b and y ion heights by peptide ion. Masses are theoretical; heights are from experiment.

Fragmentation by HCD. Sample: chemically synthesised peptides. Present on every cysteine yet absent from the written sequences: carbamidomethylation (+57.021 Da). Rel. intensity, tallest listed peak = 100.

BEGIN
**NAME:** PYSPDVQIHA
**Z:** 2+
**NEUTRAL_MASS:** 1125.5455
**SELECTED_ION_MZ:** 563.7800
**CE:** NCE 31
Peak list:
> 227.114 65 (y(2));
> 261.123 86 (b(2));
> 340.198 26 (y(3));
> 348.155 48 (b(3));
> 390.206 21 (y(7)^2);
> 468.257 11 (y(4));
> 567.325 31 (y(5));
> 682.352 10 (y(6));
> 779.405 69 (y(7));
> 787.362 11 (b(7));
> 866.437 100 (y(8));
> 1029.500 42 (y(9))
END

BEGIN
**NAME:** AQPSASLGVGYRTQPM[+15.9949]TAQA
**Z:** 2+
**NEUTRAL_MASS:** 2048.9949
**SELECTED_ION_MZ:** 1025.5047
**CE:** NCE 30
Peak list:
> 200.103 100 (b(2));
> 218.114 22 (y(2));
> 289.151 10 (y(3));
> 384.188 11 (b(4));
> 455.225 11 (b(5));
> 542.257 11 (b(6));
> 594.312 8 (b(12)^2);
> 634.286 89 (y(6));
> 655.341 10 (b(7));
> 811.431 11 (b(9));
> 881.433 34 (b(17)^2);
> 916.952 25 (b(18)^2);
> 925.957 81 (y(18)^2);
> 1019.494 16 (y(9));
> 1182.557 12 (y(10));
> 1187.617 14 (b(12));
> 1239.579 71 (y(11));
> 1288.664 11 (b(13));
> 1338.647 14 (y(12));
> 1395.669 70 (y(13));
> 1416.723 45 (b(14));
> 1508.753 15 (y(14));
> 1595.785 16 (y(15));
> 1850.906 10 (y(18))
END

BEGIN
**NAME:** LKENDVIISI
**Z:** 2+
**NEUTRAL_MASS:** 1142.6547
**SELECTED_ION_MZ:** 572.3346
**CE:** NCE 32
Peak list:
> 132.102 50 (y(1));
> 219.134 100 (y(2));
> 242.186 6 (b(2));
> 332.218 6 (y(3));
> 350.187 2 (b(6)^2);
> 371.229 3 (b(3));
> 406.729 2 (b(7)^2);
> 485.272 3 (b(4));
> 506.787 3 (b(9)^2);
> 600.299 16 (b(5));
> 699.367 44 (b(6));
> 812.451 75 (b(7));
> 925.535 23 (b(8))
END

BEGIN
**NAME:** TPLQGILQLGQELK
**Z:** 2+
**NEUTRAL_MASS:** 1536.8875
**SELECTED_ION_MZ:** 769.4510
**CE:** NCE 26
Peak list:
> 147.113 12 (y(1));
> 199.108 20 (b(2));
> 260.197 16 (y(2));
> 312.192 25 (b(3));
> 389.239 10 (y(3));
> 440.250 48 (b(4));
> 497.272 14 (b(5));
> 517.298 7 (y(4));
> 574.320 39 (y(5));
> 610.356 33 (b(6));
> 613.859 15 (y(11)^2);
> 670.401 26 (y(12)^2);
> 687.404 32 (y(6));
> 718.927 50 (y(13)^2);
> 723.440 18 (b(7));
> 815.462 35 (y(7));
> 851.499 15 (b(8));
> 928.546 72 (y(8));
> 964.583 16 (b(9));
> 1021.604 4 (b(10));
> 1041.630 18 (y(9));
> 1098.652 100 (y(10));
> 1149.663 4 (b(11));
> 1226.710 37 (y(11));
> 1278.705 9 (b(12));
> 1339.794 19 (y(12));
> 1391.789 6 (b(13))
END

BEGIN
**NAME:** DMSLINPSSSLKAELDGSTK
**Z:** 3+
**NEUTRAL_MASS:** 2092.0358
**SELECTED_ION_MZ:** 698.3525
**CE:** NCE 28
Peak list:
> 147.113 5 (y(1));
> 247.075 26 (b(2));
> 248.160 2 (y(2));
> 334.107 29 (b(3));
> 392.214 12 (y(4));
> 447.191 11 (b(4));
> 507.241 2 (y(5));
> 560.275 2 (b(5));
> 620.325 3 (y(6));
> 661.844 5 (y(13)^2);
> 710.370 84 (y(14)^2);
> 749.368 5 (y(7));
> 767.391 100 (y(15)^2);
> 820.405 12 (y(8));
> 823.933 93 (y(16)^2);
> 880.475 35 (y(17)^2);
> 923.991 98 (y(18)^2);
> 948.500 18 (y(9));
> 1061.584 2 (y(10));
> 1148.616 2 (y(11));
> 1235.648 2 (y(12));
> 1322.680 2 (y(13));
> 1419.733 11 (y(14))
END